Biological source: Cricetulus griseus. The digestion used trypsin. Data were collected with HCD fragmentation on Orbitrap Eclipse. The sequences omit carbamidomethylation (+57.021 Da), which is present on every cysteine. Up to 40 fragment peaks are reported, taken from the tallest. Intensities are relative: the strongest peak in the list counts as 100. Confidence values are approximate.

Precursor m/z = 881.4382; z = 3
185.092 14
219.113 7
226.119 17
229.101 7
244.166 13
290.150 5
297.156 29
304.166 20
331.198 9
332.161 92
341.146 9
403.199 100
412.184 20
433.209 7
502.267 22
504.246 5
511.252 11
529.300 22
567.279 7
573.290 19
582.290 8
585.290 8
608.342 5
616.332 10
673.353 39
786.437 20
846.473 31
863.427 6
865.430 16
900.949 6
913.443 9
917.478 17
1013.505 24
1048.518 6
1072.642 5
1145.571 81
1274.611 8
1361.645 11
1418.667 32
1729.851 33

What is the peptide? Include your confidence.
(ac)-AAFAVDPQAPTLGSEPMMLGSPTSPK (99%)

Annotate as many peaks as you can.
403.199 (b_4+); 332.161 (b_3+); 1145.571 (y_11+); 673.353 (y_7+); 1729.851 (y_17+); 1418.667 (y_14+); 297.156 (int(PQA)); 1013.505 (y_20++); 502.267 (b_5+); 529.300 (y_5+); 304.166 (a_3+); 786.437 (y_8+); 412.184 (int(DPQA)); 573.290 (y_11++); 917.478 (y_9+); 226.119 (int(PQ)); 865.430 (y_17++); 185.092 (b_2+); 244.166 (y_2+); 1361.645 (y_13+); 616.332 (y_6+); 913.443 (b_9+); 331.198 (y_3+); 341.146 (int(DPQ)); 585.290 (int(PTLGSE)); 1274.611 (y_12+); 219.113 (int(AF)); 229.101 (int(PM)); 433.209 (int(FAVD)); 900.949 (y_18++); 1048.518 (y_10+); 608.342 (int(PQAPTL)); 290.150 (int(AFA))

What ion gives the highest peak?
At m/z 403.199: b_4+, corresponding to the first 4 residues (AAFA), charge 1+.